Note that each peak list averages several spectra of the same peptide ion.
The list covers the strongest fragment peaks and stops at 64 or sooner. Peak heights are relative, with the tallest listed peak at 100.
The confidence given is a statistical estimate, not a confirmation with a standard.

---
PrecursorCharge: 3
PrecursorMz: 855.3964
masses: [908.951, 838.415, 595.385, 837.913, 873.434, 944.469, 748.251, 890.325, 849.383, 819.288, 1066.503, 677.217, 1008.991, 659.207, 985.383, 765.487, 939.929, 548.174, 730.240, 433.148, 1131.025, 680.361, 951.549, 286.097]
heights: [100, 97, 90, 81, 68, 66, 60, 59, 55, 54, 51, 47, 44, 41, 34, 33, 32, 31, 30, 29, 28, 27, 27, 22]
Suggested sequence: SSEEDEAAAGEEEHAAADGLPILPR
Estimated probability: 90%
Modified residues: none
Elemental formula: C106H166N30O44
Theoretical neutral mass: 2563.1674 Da
Annotated peaks: b3-H2O 286.097, b4 433.148, b5 548.174, y5 595.385, b6-H2O 659.207, b6 677.217, y13++ 680.361, b7-H2O 730.240, b7 748.251, y7 765.487, b8 819.288, y16++ 837.913, y16++ iso1 838.415, p-H2O+++ 849.383, y17++ 873.434, b9 890.325, y18++ 908.951, y19++ 944.469, y9 951.549, b20++ 985.383, y20++ 1008.991, y21++ 1066.503, y22++ 1131.025

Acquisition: Species: Zea mays. Acquired with CID fragmentation.